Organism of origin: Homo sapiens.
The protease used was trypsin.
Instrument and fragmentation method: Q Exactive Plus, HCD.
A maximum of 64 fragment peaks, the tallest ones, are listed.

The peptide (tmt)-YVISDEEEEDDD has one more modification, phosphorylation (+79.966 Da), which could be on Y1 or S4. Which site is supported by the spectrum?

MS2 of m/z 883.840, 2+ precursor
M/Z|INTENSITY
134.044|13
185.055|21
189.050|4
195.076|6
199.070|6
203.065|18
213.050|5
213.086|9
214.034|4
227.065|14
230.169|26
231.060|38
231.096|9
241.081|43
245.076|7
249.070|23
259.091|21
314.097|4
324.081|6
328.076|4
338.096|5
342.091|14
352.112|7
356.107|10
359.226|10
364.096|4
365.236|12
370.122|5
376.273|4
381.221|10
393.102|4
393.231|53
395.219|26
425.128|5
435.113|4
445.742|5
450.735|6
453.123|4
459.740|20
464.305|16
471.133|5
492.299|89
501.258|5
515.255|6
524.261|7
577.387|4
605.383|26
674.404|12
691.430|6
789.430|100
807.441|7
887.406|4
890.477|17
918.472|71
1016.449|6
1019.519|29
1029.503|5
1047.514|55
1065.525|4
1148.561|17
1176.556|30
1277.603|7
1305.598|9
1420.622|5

S4 fits b1 at 393.231, b2 at 492.299 and b3 at 605.383; the alternative, Y1, fails to. Assigned site S4: (tmt)-YVIS(ph)DEEEEDDD.

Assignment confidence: 99%
Annotation:
ion	m/z
y1	134.044
int DE-H2O	227.065
intact tag	230.169
y2-H2O	231.060
int EE-CO	231.096
int EE-H2O	241.081
int DE	245.076
y2	249.070
int EE	259.091
y3	364.096
a1	365.236
b1	393.231
a2	464.305
b2	492.299
a3	577.387
b3	605.383
b4-H3PO4	674.404
b5-H3PO4	789.430
b5	887.406
b6-H3PO4	918.472
b6	1016.449
b7-H3PO4	1047.514
b8-H3PO4	1176.556
b9-H3PO4	1305.598
b10-H3PO4	1420.622